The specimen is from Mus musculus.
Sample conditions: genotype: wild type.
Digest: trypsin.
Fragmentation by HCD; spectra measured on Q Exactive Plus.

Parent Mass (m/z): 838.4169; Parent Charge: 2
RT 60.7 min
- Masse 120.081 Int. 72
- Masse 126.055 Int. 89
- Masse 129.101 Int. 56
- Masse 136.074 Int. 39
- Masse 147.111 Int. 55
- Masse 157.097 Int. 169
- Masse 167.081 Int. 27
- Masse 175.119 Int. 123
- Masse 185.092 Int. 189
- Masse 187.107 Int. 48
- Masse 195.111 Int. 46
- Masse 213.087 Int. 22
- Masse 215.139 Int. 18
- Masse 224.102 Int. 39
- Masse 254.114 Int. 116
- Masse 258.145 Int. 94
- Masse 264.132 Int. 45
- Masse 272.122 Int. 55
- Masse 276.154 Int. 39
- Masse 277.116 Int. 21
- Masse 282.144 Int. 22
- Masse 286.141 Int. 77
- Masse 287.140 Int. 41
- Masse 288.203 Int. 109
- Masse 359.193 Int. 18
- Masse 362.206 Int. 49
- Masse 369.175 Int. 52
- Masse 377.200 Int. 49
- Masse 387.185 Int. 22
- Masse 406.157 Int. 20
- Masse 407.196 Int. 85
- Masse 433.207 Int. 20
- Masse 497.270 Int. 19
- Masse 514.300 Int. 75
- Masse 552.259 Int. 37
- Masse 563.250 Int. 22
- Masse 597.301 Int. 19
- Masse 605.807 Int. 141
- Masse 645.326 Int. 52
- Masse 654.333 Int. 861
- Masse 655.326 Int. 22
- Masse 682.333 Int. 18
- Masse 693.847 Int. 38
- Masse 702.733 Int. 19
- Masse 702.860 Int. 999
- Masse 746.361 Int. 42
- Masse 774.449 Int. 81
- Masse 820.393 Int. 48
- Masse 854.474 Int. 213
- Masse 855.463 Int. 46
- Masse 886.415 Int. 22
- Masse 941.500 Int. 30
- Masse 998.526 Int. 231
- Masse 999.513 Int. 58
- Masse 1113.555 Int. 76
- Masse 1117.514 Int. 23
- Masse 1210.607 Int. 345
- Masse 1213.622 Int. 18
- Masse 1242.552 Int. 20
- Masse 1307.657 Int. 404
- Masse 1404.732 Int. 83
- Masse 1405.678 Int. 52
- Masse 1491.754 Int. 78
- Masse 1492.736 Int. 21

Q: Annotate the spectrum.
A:
mz,ion
175.119,y1+ +R
288.203,y2+ +I
514.300,y4+ +PE
854.474,y8+
941.500,y9+ +S
998.526,y10+ +G
1113.555,y11+ +D
1210.607,y12+ +P
605.807,y12++
1307.657,y13+ +P
654.333,y13++
702.860,y14++ +P
1491.754,y15+ +S
185.092,b2+ +SP
272.122,b3+ +S
369.175,b4+ +P
497.270,y4-NH3+
645.326,y13-H2O++
167.081,b2-H2O+
254.114,b3-H2O+
157.097,a2+
195.111,int. PP
213.087,int. PD
264.132,int. PSP-H2O
282.144,int. PSP
407.196,int. PPPD

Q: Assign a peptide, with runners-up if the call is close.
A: SPSPPPDGSPAATPEIR, 99%